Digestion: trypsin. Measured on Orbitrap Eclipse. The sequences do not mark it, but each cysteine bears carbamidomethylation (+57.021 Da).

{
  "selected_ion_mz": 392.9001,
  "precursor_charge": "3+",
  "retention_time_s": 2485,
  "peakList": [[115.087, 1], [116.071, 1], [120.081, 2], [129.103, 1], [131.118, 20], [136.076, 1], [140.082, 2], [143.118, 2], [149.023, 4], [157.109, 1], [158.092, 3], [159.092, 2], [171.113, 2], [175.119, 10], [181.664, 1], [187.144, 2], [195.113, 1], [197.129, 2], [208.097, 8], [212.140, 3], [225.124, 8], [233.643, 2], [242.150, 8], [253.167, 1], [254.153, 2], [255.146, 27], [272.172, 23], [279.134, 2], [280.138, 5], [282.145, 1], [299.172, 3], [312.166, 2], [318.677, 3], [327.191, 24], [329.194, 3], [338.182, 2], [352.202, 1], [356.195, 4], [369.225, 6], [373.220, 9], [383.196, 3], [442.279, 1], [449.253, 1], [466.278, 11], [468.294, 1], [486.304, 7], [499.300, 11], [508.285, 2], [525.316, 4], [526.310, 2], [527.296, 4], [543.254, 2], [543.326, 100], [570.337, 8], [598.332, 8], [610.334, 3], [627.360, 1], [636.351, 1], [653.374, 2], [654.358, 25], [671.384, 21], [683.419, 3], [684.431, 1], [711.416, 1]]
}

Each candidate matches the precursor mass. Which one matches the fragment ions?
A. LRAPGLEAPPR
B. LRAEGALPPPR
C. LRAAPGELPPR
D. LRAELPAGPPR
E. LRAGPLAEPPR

B fits best.

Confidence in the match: 99%
Assigned peaks: 157.11 y1-H2O | 158.09 y1-NH3 | 175.12 y1 | 233.64 y4++ | 253.17 b2-NH3 | 255.15 y2-NH3 | 272.17 y2 | 352.20 y3-NH3 | 369.23 y3 | 449.25 y4-NH3 | 466.28 y4 | 499.30 a5 | 527.30 b5 | 570.34 a6 | 598.33 b6 | 683.42 a7 | 711.42 b7
Likely co-fragmented peptide: LQGLTPR (2+), giving 242.15 b2 | 299.17 b3 | 373.22 y3 | 486.30 y4 | 543.33 y5 | 671.38 y6